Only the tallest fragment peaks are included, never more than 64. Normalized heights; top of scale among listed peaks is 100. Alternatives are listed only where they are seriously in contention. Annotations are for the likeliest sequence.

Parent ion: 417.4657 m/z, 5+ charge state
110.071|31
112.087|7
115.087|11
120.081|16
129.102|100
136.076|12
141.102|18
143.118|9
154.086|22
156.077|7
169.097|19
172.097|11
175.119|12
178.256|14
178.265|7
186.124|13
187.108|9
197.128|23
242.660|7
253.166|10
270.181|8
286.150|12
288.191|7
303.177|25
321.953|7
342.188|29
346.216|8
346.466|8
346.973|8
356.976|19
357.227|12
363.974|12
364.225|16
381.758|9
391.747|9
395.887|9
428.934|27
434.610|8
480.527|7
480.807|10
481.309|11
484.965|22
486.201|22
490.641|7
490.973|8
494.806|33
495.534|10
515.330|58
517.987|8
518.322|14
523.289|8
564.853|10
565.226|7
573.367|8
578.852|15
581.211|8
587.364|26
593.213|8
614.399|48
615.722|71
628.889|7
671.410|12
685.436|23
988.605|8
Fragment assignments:
immonium H: 110.07
immonium R-NH3: 112.09
b2-NH3: 169.10
b2: 186.12
AVV internal: 270.18
y2-NH3: 286.15
y2: 303.18
y7(2+): 391.75
b11(3+): 434.61
b13(3+): 490.64
b13(3+) 13C: 490.97
y4: 515.33
b5-NH3: 523.29
y5: 614.40
y6: 685.44
Best match: KGKPELRKKVHPAVVIRQ [highly likely]
Modifications: none | Chemical formula: C94H167N31O22 | Precursor mass error: +0.9 ppm | Matched intensity: 27% | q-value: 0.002 | From protein: Large ribosomal subunit protein uL14 (RPL23, P62829) | Taxon: Homo sapiens | Precursor neutral mass: 2082.292 Da

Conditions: The sample derives from Homo sapiens. Conditions of this sample: material: brain tumor tissue; clinical group: medulloblastoma; extract: HLA class II immunoprecipitation (Tü39 and L243). Undigested sample; no protease applied. These are HCD spectra acquired on Orbitrap Fusion Lumos.